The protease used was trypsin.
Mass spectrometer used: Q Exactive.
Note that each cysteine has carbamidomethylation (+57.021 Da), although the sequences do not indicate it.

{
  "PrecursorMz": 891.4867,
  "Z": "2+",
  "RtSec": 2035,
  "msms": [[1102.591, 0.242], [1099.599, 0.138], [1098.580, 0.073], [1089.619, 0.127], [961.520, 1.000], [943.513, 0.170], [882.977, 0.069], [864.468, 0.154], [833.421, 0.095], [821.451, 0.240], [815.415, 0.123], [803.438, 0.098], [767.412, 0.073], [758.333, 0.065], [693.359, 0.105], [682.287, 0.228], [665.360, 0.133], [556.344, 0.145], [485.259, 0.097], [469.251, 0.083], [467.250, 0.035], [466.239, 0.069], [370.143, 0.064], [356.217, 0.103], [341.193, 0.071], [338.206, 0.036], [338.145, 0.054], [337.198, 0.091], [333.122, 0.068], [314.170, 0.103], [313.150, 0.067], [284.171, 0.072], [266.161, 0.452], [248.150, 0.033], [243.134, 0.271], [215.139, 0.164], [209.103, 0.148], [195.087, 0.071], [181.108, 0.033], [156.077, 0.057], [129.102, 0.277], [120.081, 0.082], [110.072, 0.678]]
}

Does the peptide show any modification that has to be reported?
Modifications to report: none.

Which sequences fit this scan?
EILEAHKPPAGGLGAGHK, high

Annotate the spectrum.
y2	284.171
y3	341.193
y5	469.251
y9	767.412
y10	864.468
y11	961.520
y12	1089.619
b2	243.134
b3	356.217
b4	485.259
b6	693.359
b7	821.451
y1-H2O	129.102
y2-H2O	266.161
b3-H2O	338.206
b4-H2O	467.250
b7-H2O	803.438
a2	215.139
a6	665.360
precursor-NH3++	882.977
internal AH-CO	181.108
internal GH	195.087
internal AH	209.103
internal LEA	314.170
internal AHK	337.198
internal EAH	338.145
internal EAHK	466.239
imm. H	110.072

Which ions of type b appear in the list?
b2, b3, b4, b6 and b7.

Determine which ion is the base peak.
m/z: 961.520 | Ion: y11 | Description: the last 11 residues (PPAGGLGAGHK), charge 1+

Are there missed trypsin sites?
It has none.

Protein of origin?
Photosystem I P700 chlorophyll a apoprotein A2 (psaB, Q31LJ1), residues 303 to 320.